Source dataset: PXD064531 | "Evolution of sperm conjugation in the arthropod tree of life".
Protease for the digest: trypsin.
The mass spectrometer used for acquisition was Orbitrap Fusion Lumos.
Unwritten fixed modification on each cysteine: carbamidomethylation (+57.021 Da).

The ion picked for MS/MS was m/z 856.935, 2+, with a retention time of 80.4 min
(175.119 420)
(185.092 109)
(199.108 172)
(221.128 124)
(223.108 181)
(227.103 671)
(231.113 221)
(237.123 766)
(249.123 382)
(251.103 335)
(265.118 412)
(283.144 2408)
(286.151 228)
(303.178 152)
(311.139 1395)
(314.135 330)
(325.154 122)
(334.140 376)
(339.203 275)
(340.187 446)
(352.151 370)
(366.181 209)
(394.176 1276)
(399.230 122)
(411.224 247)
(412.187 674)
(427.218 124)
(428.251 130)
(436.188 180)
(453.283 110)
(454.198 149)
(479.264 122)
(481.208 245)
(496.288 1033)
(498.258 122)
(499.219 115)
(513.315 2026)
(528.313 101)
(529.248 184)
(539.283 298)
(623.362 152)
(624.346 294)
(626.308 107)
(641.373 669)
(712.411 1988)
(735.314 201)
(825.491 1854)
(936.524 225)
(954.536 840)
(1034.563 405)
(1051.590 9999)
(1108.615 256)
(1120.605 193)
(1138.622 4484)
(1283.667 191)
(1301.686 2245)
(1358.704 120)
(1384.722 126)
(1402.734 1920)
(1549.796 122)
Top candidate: YFTYSPEIAQPLQR
Conf.: very strong, 99%
Backbone bonds with an ion: 12 of 13
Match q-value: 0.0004
Protein match: Acetyl-CoA hydrolase/transferase N-terminal domain-containing protein (g.36013, A0A1B6F135)
Neutral mass: 1711.855 Da
Ions assigned: {"y1": 175.12, "y2": 303.18, "y4": 513.32, "y5": 641.37, "y6": 712.41, "y7": 825.49, "y8": 954.54, "y9": 1051.59, "y10": 1138.62, "y11": 1301.69, "y12": 1402.73, "y13": 1549.80, "b2": 311.14, "b3": 412.19, "y2-NH3": 286.15, "y4-NH3": 496.29, "y5-NH3": 624.35, "y8-H2O": 936.52, "y9-NH3": 1034.56, "y10-H2O": 1120.61, "y11-H2O": 1283.67, "y12-H2O": 1384.72, "b3-H2O": 394.18, "a2": 283.14, "SP internal": 185.09, "PE-CO internal": 199.11, "FT-CO internal": 221.13, "YS-CO internal": 223.11, "PE internal": 227.10, "FT-H2O internal": 231.11, "TY-CO internal": 237.12, "FT internal": 249.12, "YS internal": 251.10, "TY internal": 265.12, "SPE internal": 314.14, "TYS-H2O internal": 334.14, "QPL internal": 339.20, "PEI internal": 340.19, "TYS internal": 352.15, "PEIA internal": 411.22, "SPEI internal": 427.22, "FTYS internal": 499.22, "PEIAQ internal": 539.28}